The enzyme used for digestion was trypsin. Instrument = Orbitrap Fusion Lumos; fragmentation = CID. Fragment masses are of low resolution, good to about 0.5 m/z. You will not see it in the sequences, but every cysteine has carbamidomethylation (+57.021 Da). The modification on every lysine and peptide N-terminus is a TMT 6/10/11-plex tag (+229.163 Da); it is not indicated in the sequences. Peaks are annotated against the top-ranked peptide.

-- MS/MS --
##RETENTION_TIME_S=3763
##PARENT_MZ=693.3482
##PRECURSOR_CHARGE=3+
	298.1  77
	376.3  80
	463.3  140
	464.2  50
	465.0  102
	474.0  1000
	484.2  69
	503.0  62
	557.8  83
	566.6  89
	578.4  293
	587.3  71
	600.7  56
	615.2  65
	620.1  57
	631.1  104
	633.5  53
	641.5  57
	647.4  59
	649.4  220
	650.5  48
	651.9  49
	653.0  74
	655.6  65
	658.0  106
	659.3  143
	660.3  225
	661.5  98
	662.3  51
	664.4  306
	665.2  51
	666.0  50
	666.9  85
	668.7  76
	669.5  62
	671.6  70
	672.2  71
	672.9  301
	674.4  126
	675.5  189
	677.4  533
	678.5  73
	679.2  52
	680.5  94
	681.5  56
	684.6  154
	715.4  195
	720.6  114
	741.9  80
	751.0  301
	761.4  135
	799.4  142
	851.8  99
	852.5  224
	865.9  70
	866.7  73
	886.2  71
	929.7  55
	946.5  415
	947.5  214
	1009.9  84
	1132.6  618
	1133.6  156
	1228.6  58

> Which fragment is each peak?
- 376.3: y1
- 463.3: y2
- 578.4: y3
- 649.4: y4
- 946.5: y7
- 474.0: y7++
- 566.6: y9++
- 631.1: y10++
- 659.3: y11++
- 674.4: b4
- 761.4: b5
- 503.0: b8++
- 1132.6: b9
- 615.2: b10++
- 715.4: b12++
- 751.0: b13++
- 851.8: b15++
- 741.9: b13-H2O++
- 799.4: b14-H2O++
- 464.2: y2 isotope
- 650.5: y4 isotope
- 1133.6: b9 isotope

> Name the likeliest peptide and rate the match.
DSELSGEGQPEAADSK (near certain)